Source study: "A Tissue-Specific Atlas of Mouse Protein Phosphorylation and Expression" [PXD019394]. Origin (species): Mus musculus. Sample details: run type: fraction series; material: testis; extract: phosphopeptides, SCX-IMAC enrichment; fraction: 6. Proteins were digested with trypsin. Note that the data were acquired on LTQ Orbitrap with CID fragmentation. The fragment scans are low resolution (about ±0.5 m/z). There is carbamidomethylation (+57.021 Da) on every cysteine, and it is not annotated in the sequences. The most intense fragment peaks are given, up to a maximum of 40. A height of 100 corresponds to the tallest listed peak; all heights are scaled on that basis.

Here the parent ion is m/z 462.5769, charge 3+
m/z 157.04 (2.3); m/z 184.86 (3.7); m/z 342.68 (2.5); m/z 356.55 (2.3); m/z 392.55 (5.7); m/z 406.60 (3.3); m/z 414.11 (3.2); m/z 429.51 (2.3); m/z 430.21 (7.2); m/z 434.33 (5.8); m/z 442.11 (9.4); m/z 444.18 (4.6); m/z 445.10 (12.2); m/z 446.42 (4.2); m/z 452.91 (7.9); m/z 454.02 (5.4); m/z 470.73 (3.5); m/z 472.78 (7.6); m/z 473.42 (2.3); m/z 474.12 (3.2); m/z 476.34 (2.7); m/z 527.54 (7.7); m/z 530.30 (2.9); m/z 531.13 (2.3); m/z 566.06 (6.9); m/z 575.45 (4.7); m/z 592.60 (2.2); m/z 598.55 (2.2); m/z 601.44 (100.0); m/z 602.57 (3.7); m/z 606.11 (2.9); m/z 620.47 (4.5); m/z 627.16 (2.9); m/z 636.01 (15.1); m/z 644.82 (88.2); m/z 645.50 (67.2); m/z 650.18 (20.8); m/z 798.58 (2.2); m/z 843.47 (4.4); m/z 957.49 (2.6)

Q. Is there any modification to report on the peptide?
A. The answer is no.

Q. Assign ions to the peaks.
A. 446.42 is y3, 575.45 is y4, 472.78 is y7 2+, 530.30 is y8 2+, 566.06 is y9 2+, 601.44 is y10 2+, 644.82 is y11 2+, 442.11 is b5, 470.73 is b9 2+, 527.54 is b10 2+, 620.47 is b11 2+, 636.01 is y11-H2O 2+, 157.04 is a2

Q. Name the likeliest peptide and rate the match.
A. {"PSAADRNVEIWK": "firm, 99%"}

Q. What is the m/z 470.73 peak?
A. m/z 470.73 is labelled b9 2+, which refers to the first 9 residues (PSAADRNVE), charge 2+.

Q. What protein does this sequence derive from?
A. Eukaryotic peptide chain release factor subunit 1 (Etf1, Q8BWY3), residues 5 to 16.

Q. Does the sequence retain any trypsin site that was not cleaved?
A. The enzyme failed to cut after R6, giving a count of 1.

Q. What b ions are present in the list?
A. b5, b9, b10 and b11.